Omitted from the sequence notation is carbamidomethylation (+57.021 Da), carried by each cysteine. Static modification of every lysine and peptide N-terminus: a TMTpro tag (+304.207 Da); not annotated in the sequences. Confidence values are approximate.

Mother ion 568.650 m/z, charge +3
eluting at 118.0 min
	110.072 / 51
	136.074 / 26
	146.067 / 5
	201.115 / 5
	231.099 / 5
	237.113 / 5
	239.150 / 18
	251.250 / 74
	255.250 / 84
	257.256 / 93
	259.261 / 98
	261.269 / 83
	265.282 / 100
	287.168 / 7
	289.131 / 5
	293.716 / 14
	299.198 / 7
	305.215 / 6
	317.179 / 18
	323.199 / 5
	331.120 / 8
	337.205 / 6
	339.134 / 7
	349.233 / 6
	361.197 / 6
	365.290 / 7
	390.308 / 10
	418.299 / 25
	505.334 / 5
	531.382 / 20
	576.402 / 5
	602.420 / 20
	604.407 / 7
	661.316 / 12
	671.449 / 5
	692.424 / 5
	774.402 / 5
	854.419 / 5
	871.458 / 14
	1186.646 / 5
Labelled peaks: 361.197 y2 | 661.316 y4 | 774.402 y5 | 871.458 y6 | 418.299 b1 | 531.382 b2 | 602.420 b3 | 854.419 y6-NH3 | 390.308 a1 | 110.072 immonium H | 136.074 immonium Y | 305.215 whole tag
Assignment: ILACAPLYHWR [confident]
Molecular formula: C74[13C]7H123N19[15N]2O17S
Precursor neutral mass: 1702.928 Da
Stretches of unproven order: C4-A5, Y8-H9, W10-R11

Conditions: Source species: Cricetulus griseus. The sample: run type: fraction series; strain: CHO-K1 GS; material: cells; extract: tryptic peptides, high pH reversed-phase fraction; fraction: fraction 4. The proteins underwent trypsin digestion. Run on timsTOF Pro.